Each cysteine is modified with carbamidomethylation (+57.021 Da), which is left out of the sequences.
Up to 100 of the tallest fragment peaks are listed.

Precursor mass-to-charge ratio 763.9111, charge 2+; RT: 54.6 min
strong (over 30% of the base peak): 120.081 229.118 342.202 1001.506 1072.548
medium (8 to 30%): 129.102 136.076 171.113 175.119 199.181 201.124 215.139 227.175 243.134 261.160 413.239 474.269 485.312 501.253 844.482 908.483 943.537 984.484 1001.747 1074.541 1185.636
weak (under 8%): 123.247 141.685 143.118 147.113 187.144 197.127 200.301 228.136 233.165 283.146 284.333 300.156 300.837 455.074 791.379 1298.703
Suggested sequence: VELIAPIAMDEGLR
Chance of being right: 0.99
Alternatives: none close
Mods: none
Error: -6.4 ppm
Intensity explained: 64%
Cleavages seen: 7 of 13
Order not shown by the fragments: V1-E2, P6-I7, A8-D10, E11-L13
Ions assigned: 175.119 (y1); 474.269 (y4); 791.379 (y7); 1001.506 (y9); 501.253 (y9++); 1072.548 (y10); 1185.636 (y11); 1298.703 (y12); 229.118 (b2); 342.202 (b3); 984.484 (y9-NH3); 201.124 (a2); 143.118 (internal GL-CO); 171.113 (internal GL); 199.181 (internal LI-CO); 215.139 (internal EL-CO); 227.175 (internal LI); 243.134 (internal EL); 300.156 (internal EGL)

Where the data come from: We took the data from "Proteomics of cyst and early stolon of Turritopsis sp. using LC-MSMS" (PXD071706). The protease here was trypsin. Instrument and fragmentation method: LTQ Orbitrap, HCD.